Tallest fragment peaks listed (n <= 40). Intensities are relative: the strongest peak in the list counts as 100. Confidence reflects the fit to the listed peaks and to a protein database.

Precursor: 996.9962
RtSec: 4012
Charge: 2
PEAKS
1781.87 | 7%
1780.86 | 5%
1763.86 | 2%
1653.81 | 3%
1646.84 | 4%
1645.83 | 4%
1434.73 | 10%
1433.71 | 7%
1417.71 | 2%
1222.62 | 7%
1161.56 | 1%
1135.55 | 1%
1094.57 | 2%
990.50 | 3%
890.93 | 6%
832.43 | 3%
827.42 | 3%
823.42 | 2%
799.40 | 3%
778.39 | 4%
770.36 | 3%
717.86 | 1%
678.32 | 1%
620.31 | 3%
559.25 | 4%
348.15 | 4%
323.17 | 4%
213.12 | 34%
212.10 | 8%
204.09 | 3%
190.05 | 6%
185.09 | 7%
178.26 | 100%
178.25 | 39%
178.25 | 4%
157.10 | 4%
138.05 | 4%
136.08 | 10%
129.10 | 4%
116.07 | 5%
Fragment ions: y1 116.07 | imm(Y) 136.08 | a2 157.10 | b2 185.09 | y2 213.12 | y3-H2O 323.17 | b3 348.15 | b5 559.25 | internal-PSHGIQ 620.31 | b15^2+ 770.36 | y16^2+ 823.42 | y8 832.43 | b17^2+ 890.93 | y10 990.50 | b11 1161.56 | y14-NH3 1417.71 | y14 1434.73 | y16 1645.83 | y16 13C 1646.84 | b17 1780.86 | b17 13C 1781.87
Potential peptides:
  SPYPNPSFLGTPSHGIQPP (90%)
Mods: none
Molecular formula: C92H133N23O27
Calculated monoisotopic mass: 1991.9741 Da
Mass error: +1.9 ppm
Backbone bonds with an ion: 8 of 18
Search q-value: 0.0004
Order not fixed by the main ion series: S1-P2, P4-N5, P6-L9, G10-T11, P12-G15, I16-Q17

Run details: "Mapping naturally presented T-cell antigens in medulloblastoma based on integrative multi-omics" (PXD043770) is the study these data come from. The sample originates from Homo sapiens. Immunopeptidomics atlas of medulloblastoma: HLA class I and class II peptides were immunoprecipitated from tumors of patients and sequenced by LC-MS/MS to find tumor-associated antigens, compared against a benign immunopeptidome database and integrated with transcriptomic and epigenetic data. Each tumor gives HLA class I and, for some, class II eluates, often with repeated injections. The experiment did not involve protease digestion of the sample. Spectra from Orbitrap Fusion Lumos, fragmentation method HCD.